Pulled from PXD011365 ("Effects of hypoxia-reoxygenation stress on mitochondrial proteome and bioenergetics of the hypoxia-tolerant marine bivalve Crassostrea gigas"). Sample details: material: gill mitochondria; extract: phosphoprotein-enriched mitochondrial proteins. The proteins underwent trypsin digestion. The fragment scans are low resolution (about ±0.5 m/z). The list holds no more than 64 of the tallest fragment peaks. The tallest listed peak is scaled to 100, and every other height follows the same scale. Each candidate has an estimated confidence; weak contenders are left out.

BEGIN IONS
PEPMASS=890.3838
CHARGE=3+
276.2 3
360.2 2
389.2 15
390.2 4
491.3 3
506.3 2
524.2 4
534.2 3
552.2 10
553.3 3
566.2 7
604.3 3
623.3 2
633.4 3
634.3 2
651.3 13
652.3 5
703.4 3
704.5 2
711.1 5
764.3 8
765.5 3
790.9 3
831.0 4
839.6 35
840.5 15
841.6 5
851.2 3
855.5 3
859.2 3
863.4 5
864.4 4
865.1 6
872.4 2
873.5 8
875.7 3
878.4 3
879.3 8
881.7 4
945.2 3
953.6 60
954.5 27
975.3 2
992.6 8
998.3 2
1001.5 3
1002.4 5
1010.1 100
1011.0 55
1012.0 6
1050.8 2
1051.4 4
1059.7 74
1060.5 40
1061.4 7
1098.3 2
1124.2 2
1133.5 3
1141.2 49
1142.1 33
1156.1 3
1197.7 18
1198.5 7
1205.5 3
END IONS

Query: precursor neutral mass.
Subtract 1.00728 from the m/z and multiply the result by 3: 2668.130 Da.

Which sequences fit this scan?
C(+57.02)DLYVINNPC(+57.02)GENEKC(+57.02)VEDNAR (confidence 99%)

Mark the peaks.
{"276.2": "b2", "360.2": "y3", "389.2": "b3", "390.2": "b3 isotope", "524.2": "a4", "534.2": "b4-18", "552.2": "b4", "553.3": "b4 isotope", "604.3": "y5", "651.3": "b5", "652.3": "b5 isotope", "703.4": "y6", "764.3": "b6", "765.5": "b6 isotope", "790.9": "y13^2+", "839.6": "y14^2+", "863.4": "y7", "878.4": "b7", "953.6": "y16^2+", "1010.1": "y17^2+", "1059.7": "y18^2+", "1141.2": "y19^2+", "1197.7": "y20^2+"}

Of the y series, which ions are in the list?
y3, y5, y6, y7, y13, y14, y16, y17, y18, y19 and y20.